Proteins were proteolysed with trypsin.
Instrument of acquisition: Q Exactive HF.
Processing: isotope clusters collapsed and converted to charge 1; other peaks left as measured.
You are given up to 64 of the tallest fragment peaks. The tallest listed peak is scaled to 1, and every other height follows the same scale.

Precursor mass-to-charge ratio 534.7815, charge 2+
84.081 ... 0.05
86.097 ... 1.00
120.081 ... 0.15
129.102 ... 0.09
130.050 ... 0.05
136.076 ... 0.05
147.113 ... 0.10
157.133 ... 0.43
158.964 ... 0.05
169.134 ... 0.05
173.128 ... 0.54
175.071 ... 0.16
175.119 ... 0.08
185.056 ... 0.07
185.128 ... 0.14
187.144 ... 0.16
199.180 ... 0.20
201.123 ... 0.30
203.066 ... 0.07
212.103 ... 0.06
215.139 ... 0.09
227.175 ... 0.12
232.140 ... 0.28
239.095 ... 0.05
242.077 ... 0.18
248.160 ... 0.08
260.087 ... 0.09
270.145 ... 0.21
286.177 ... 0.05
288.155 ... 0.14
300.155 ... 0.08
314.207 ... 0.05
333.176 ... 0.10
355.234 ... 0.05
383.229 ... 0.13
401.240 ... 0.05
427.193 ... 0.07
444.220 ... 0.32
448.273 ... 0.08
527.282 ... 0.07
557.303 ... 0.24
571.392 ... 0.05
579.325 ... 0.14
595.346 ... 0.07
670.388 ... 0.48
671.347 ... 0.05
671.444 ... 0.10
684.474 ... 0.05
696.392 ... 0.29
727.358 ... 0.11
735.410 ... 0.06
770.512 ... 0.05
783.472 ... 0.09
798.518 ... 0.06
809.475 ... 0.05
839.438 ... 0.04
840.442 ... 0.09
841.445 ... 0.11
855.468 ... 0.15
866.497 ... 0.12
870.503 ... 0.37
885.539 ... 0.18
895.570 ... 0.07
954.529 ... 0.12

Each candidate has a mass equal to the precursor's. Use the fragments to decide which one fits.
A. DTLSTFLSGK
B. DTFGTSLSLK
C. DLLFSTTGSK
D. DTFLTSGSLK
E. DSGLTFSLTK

E, sequence DSGLTFSLTK. Matches (b and y ions) = 1 for A, 1 for B, 3 for C, 1 for D and 9 for E.

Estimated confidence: 0.99
Peak identities: 147.113 y1 | 248.160 y2 | 448.273 y4 | 595.346 y5 | 696.392 y6 | 809.475 y7 | 866.497 y8 | 203.066 b2 | 260.087 b3 | 129.102 y1-H2O | 185.056 b2-H2O | 242.077 b3-H2O | 175.071 a2 | 84.081 imm. K-NH3 | 86.097 imm. L/I | 120.081 imm. F